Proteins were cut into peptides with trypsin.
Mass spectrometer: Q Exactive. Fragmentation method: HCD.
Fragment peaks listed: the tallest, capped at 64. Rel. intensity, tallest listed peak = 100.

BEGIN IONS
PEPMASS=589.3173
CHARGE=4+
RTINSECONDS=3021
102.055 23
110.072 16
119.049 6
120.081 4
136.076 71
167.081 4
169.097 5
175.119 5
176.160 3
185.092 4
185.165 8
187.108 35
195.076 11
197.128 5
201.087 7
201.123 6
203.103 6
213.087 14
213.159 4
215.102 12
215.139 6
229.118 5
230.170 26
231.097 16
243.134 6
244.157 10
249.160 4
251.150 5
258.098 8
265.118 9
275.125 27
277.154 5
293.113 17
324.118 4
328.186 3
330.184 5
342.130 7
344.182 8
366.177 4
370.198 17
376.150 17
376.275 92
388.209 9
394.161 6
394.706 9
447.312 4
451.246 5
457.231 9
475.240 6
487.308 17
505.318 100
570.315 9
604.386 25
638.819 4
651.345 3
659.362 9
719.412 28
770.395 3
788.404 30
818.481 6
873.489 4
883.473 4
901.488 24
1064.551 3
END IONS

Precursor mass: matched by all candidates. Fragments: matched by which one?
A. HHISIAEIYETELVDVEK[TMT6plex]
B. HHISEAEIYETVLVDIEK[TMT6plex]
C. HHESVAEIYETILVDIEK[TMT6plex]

Select A (HHISIAEIYETELVDVEK[TMT6plex]).

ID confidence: secure, 99%
Matched peaks: imm. E = 102.055; imm. H = 110.072; imm. Y = 136.076; int LV-CO = 185.165; int VD-CO = 187.108; int AE = 201.087; int IS = 201.123; int ET-CO = 203.103; int ET-H2O = 213.087; int LV = 213.159; int VD = 215.102; int EI-CO = 215.139; b(4)-H2O++ = 229.118; cleaved tag = 230.170; int ET = 231.097; int EI = 243.134; y(2)-H2O++ = 244.157; int IY-CO = 249.160; int HI = 251.150; int YE-CO = 265.118; b(2) = 275.125; int IY = 277.154; int YE = 293.113; int LVD = 328.186; b(6)++ = 330.184; int TEL = 344.182; b(3)-H2O = 370.198; int YET-H2O = 376.150; y(1) = 376.275; b(3) = 388.209; int YET = 394.161; b(7)++ = 394.706; b(8)++ = 451.246; b(4)-H2O = 457.231; b(4) = 475.240; y(2)-H2O = 487.308; y(2) = 505.318; b(5)-H2O = 570.315; y(3) = 604.386; b(11)-H2O++ = 638.819; b(6) = 659.362; y(4) = 719.412; b(7)-H2O = 770.395; b(7) = 788.404; y(5) = 818.481; a(8) = 873.489; b(8)-H2O = 883.473; b(8) = 901.488; b(9) = 1064.551